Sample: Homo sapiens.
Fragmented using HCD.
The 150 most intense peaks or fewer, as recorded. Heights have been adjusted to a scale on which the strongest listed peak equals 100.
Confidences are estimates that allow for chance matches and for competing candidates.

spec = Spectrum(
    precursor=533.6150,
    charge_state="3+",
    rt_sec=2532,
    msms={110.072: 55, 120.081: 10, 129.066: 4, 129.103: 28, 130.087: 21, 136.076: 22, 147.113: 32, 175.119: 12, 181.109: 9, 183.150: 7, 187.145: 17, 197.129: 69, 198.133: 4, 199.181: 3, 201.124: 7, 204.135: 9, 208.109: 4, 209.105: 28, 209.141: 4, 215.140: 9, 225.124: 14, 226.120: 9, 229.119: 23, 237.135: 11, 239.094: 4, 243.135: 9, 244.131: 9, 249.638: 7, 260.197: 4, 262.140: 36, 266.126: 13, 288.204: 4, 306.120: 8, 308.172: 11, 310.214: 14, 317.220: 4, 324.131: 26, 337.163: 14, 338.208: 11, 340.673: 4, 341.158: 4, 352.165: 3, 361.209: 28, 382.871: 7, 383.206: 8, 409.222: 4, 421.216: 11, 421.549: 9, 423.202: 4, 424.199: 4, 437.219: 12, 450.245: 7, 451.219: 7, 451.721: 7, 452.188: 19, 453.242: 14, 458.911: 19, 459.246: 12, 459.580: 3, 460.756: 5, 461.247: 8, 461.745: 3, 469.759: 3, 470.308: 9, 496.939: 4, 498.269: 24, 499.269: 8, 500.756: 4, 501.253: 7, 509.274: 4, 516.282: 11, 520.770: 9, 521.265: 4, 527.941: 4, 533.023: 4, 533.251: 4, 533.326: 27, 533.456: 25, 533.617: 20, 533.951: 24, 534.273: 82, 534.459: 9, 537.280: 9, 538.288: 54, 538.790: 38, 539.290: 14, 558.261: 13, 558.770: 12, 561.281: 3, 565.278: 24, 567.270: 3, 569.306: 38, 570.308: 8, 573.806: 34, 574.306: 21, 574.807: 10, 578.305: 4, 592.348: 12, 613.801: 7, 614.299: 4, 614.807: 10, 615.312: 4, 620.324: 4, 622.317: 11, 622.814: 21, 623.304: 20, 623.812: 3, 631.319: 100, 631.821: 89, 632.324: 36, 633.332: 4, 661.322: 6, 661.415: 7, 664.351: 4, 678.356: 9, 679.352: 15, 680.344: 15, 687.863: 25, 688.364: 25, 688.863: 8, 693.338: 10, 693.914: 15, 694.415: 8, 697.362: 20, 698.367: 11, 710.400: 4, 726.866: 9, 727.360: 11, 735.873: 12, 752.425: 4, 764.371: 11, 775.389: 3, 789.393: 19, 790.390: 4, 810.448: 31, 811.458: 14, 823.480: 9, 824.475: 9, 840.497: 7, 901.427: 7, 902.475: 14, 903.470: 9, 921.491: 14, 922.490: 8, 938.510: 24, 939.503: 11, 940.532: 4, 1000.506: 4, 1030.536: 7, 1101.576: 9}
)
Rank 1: [-17.0265]-QLIDAHQLQAHVDK
Confidence: 99%
Chemical formula: C70H111N21O22; Monoisotopic mass: 1597.8213 Da; Mass error: +1.2 ppm; Explained intensity: 67%; Backbone bonds with an ion: 12 of 13; Protein: Indoleamine 2,3-dioxygenase 2 (IDO2, Q6ZQW0); Species: Homo sapiens; Neutral mass: 1597.823 Da; Residues whose order the peaks leave open: Q1-L2
Matched peaks: y11^2+ (631.319); y11^2+ isotope (631.821); a2 (197.129); imm(H) (110.072); y9^2+ (538.288); y5 (569.306); y9^2+ isotope (538.790); y11^2+ 2nd isotope (632.324); y2 (262.140); y10^2+ (573.806); y1 (147.113); y7 (810.448); y1-18 (129.103); internal-AH (209.105); y3 (361.209); internal-DAH (324.131); y12^2+ (687.863); y12^2+ isotope (688.364); precursor^3+ isotope (533.951); y8 (938.510); y4 (498.269); internal-ID (229.119); y10^2+ isotope (574.306); y11-17^2+ (622.814); y1-17 (130.087); y6 (697.362); precursor^3+ (533.617); b7 (789.393); internal-DAHQ (452.188); y12^3+ (458.911); y6-17 (680.344); y6-18 (679.352); y9^2+ 2nd isotope (539.290); y8-17 (921.491); y7 isotope (811.458); a3 (310.214); b2 (225.124); internal-AHQ (337.163); b8 (902.475); internal-HQ (266.126); y12^3+ isotope (459.246); internal-IDAH (437.219); y6 isotope (698.367); internal-HV (237.135); b3 (338.208); y11-18^2+ (622.317); internal-AHV (308.172); y11^3+ (421.216); y10^2+ 2nd isotope (574.807); b8 isotope (903.470); y3^2+ (181.109); y11^3+ isotope (421.549); b10 (1101.576); y2-18 (244.131); b13^2+ (726.866); y8-17 isotope (922.490); y8-17^2+ (461.247); y12^2+ 2nd isotope (688.863); y5 isotope (570.308); y4 isotope (499.269); y4^2+ (249.638); internal-ID-28 (201.124); internal-AHQL (450.245); b9 (1030.536); y8-18^2+ (460.756); internal-AHVD (423.202); y6-17^2+ (340.673); precursor-17^3+ (527.941); internal-HV-28 (209.141); a2 isotope (198.133); b7 isotope (790.390); y12^3+ 2nd isotope (459.580); y8^2+ (469.759); internal-HVD (352.165); y8-17^2+ isotope (461.745)